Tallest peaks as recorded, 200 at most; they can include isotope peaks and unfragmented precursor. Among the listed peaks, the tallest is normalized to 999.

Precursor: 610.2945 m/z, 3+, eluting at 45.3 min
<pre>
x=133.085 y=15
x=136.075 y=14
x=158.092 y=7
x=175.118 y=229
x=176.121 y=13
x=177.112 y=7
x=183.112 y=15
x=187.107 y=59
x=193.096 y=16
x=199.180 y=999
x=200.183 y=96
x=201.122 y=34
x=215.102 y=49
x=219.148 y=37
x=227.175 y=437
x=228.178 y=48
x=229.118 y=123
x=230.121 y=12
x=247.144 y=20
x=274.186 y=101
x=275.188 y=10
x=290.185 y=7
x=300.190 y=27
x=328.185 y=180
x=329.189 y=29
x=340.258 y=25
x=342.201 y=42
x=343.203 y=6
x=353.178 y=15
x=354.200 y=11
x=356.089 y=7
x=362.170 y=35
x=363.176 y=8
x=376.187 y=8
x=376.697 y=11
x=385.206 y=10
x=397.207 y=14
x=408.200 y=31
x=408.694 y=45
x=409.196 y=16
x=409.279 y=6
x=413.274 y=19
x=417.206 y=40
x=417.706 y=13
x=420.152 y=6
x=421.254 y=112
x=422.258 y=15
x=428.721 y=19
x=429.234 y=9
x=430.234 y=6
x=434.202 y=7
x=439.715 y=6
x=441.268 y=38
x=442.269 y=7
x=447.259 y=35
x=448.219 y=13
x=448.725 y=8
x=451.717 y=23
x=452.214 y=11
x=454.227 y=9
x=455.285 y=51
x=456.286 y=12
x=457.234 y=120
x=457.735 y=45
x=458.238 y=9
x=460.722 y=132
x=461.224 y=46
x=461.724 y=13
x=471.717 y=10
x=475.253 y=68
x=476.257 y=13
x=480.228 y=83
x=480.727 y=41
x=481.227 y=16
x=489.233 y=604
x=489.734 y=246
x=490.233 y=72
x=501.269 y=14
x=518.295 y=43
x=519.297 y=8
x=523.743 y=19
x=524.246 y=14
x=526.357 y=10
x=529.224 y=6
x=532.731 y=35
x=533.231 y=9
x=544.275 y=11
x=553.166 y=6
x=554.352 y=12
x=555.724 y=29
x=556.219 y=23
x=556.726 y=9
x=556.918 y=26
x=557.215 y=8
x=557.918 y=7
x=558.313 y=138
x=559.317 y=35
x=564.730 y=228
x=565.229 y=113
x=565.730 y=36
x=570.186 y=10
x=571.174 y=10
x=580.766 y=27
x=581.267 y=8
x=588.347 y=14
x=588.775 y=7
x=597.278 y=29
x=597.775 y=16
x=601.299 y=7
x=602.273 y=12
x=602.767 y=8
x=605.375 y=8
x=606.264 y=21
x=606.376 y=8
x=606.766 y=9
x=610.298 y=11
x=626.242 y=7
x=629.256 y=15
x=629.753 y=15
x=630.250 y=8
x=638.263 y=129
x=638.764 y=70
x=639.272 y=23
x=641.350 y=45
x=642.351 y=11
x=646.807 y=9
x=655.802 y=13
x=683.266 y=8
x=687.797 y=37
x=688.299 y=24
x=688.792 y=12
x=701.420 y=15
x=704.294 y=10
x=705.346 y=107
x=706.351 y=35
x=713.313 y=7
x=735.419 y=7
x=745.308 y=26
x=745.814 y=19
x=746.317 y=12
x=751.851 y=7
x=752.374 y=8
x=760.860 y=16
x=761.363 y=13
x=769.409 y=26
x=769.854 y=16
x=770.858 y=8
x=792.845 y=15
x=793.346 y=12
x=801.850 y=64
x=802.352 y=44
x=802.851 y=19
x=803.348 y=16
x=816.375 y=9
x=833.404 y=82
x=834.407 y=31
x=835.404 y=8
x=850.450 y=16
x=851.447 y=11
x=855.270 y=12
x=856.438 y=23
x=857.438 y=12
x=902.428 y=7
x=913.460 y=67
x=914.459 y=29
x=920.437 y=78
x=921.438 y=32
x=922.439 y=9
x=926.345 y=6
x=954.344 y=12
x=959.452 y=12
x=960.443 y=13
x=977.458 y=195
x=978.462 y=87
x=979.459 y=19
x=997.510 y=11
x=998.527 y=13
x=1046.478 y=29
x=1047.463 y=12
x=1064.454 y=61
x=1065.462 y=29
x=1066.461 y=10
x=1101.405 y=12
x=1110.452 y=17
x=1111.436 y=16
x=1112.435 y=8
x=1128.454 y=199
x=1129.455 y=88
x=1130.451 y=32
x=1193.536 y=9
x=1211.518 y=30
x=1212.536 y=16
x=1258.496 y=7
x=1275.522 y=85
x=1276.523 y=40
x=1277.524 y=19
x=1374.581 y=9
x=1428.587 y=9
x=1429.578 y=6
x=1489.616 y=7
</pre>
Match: LILDVFC[+47.9847]GSQM[+15.9949]HFVR
Est. probability: 90%
Elemental formula: C80H125N21O24S2; Error: -1.7 ppm; Cleavages seen: 13 of 14; Taxon: Homo sapiens; Residues the ladder does not order: none
Explained peaks: {"199.180": "a2", "489.233": "y8++", "227.175": "b2", "489.734": "y8++ M+1", "175.118": "y1", "564.730": "y9++", "1128.454": "y9", "977.458": "y8", "328.185": "internal LDV", "558.313": "y4", "460.722": "y7++", "638.263": "y10++", "229.118": "internal LD", "457.234": "y8-CH4SO++", "565.229": "y9++ M+1", "421.254": "y3", "705.346": "y5", "274.186": "y2", "200.183": "a2 M+1", "1129.455": "y9 M+1", "978.462": "y8 M+1", "1275.522": "y10", "480.228": "y8-H2O++", "833.404": "y6", "920.437": "y7", "490.233": "y8++ M+2", "638.764": "y10++ M+1", "475.253": "internal LDVF", "913.460": "y8-CH4SO", "801.850": "y13++", "1064.454": "y9-CH4SO", "187.107": "internal DV-CO", "455.285": "b4", "215.102": "internal DV", "228.178": "b2 M+1", "461.224": "y7++ M+1", "457.735": "y8-CH4SO++ M+1", "408.694": "y6-NH3++", "641.350": "y5-CH4SO", "802.352": "y13++ M+1", "342.201": "internal ILD", "480.727": "y8-H2O++ M+1", "1276.523": "y10 M+1", "417.206": "y6++", "441.268": "internal ILDV", "219.148": "internal VF-CO", "687.797": "y11++", "565.730": "y9++ M+2", "362.170": "internal DVF", "532.731": "y9-CH4SO++", "559.317": "y4 M+1", "706.351": "y5 M+1", "201.122": "internal LD-CO", "1130.451": "y9 M+2", "921.438": "y7 M+1", "834.407": "y6 M+1", "1211.518": "y10-CH4SO", "329.189": "internal LDV M+1", "555.724": "y9-H2O++", "1065.462": "y9-CH4SO M+1", "914.459": "y8-CH4SO M+1", "769.409": "y6-CH4SO", "745.308": "y12++", "340.258": "b3", "688.299": "y11++ M+1", "451.717": "y7-H2O++", "556.219": "y9-NH3++", "856.438": "y7-CH4SO", "606.264": "y10-CH4SO++", "247.144": "internal VF", "979.459": "y8 M+2", "745.814": "y12++ M+1", "802.851": "y13++ M+2", "1277.524": "y10 M+2", "428.721": "y7-CH4SO++", "803.348": "y13++ M+3", "481.227": "y8-H2O++ M+2", "769.854": "y13-CH4SO++", "409.196": "y6-NH3++ M+1", "629.256": "y10-H2O++", "353.178": "y5++", "792.845": "y13-H2O++", "701.420": "b6", "629.753": "y10-H2O++ M+1", "422.258": "y3 M+1", "476.257": "internal LDVF M+1", "417.706": "y6++ M+1", "176.121": "y1 M+1", "655.802": "y11-CH4SO++", "461.724": "y7++ M+2", "959.452": "y8-H2O", "230.121": "internal LD M+1", "746.317": "y12++ M+2", "456.286": "b4 M+1", "554.352": "b5", "857.438": "y7-CH4SO M+1", "793.346": "y13-H2O++ M+1", "610.298": "prec+++", "642.351": "y5-CH4SO M+1", "275.188": "y2 M+1", "526.357": "a5", "385.206": "y6-CH4SO++", "1066.461": "y9-CH4SO M+2", "1374.581": "y11", "458.238": "y8-CH4SO++ M+2", "533.231": "y9-CH4SO++ M+1", "606.766": "y10-CH4SO++ M+1", "556.726": "y9-NH3++ M+1", "816.375": "y6-NH3", "922.439": "y7 M+2", "630.250": "y10-H2O++ M+2", "363.176": "internal DVF M+1", "835.404": "y6 M+2", "1258.496": "y10-NH3", "902.428": "y7-H2O", "158.092": "y1-NH3", "713.313": "y12-CH4SO++", "442.269": "internal ILDV M+1", "1489.616": "y12", "356.089": "internal FC[+47.9847]G", "343.203": "internal ILD M+1", "420.152": "internal GSQM[+15.9949]"}

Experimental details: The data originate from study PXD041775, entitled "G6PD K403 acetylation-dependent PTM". Biological source: Homo sapiens. The study asks which posttranslational modifications of G6PD depend on acetylation of lysine 403. Site-specifically acetylated, Flag-tagged G6PD (acetyl-K403, or a control variant) was expressed in HEK293T cells by genetic code expansion, co-expressed with active Fyn kinase or catalytically inactive Fyn. It was then immunoprecipitated and analysed by LC-MS/MS for modification sites. Proteins were digested with trypsin. Instrument = Q Exactive; fragmentation = HCD.